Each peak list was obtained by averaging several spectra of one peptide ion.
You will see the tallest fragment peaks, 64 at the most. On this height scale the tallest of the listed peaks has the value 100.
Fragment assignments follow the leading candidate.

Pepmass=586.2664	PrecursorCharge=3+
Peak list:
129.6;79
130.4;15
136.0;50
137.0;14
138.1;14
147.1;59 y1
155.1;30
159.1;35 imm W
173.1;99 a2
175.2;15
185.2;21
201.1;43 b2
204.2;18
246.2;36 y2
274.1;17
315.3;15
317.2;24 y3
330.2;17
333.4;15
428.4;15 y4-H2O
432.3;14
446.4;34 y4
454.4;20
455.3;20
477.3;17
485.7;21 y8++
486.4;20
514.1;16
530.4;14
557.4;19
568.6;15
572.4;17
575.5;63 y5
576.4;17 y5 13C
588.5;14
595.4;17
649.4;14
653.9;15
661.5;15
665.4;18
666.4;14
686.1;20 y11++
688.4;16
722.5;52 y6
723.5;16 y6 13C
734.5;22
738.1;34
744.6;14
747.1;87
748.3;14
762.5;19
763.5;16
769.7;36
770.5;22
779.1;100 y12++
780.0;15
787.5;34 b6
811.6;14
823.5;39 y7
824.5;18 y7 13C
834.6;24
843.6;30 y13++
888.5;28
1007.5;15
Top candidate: AEWREDM(ox)TFEEAVK (confidence 99%)
Formula: C76H113N19O27S

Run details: Sample organism: Zea mays. Fragmentation by HCD. Expect fragment mass errors of up to 0.5 m/z.